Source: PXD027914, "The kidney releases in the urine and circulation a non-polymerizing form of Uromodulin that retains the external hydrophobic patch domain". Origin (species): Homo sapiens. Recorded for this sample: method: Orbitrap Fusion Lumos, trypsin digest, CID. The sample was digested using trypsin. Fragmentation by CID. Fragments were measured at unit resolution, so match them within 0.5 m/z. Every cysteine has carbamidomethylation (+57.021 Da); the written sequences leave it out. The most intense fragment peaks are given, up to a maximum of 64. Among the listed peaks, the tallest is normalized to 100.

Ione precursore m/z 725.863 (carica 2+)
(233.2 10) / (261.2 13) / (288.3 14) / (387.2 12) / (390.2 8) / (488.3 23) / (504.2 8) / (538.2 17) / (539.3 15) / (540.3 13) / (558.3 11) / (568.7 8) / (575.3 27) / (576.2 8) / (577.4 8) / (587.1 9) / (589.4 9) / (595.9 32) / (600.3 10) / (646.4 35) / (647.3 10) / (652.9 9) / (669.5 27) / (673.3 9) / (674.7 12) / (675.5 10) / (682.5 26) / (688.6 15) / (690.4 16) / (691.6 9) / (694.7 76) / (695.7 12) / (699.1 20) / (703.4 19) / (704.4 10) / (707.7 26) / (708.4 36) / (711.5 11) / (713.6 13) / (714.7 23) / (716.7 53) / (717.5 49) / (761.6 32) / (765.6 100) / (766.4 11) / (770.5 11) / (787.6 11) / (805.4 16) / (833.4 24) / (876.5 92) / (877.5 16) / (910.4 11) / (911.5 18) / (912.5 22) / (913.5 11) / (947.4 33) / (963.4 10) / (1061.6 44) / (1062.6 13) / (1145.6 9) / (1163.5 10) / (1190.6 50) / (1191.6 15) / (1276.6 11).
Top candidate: IFENADN[+0.9840]GTTVIR - near certain
Modifications: deamidation on N7; Elemental formula: C62H99N17O23; Matched intensity: 50%; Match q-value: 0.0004; Organism: Homo sapiens; Precursor neutral mass: 1449.711 Da; Order not shown by the fragments: none
Annotation: 288.3: y2 +IR | 387.2: y3 +V | 488.3: y4 +T | 589.4: y5 +T | 646.4: y6 +G | 761.6: y7 +N[+0.9840] | 876.5: y8 +D | 947.4: y9 +A | 1061.6: y10 +N | 1190.6: y11 +E | 595.9: y11^2 | 669.5: y12^2 +F | 261.2: b2 +IF | 390.2: b3 +E | 504.2: b4 +N | 575.3: b5 +A | 690.4: b6 +D | 805.4: b7 +N[+0.9840] | 963.4: b9 +GT | 1163.5: b11 +TV | 1276.6: b12 +I | 558.3: b5-17 | 673.3: b6-17 | 1145.6: b11-18 | 233.2: a2 | 716.7: p-18^2 | 576.2: b5 iso1 | 647.3: y6 iso1 | 877.5: y8 iso1 | 1062.6: y10 iso1 | 1191.6: y11 iso1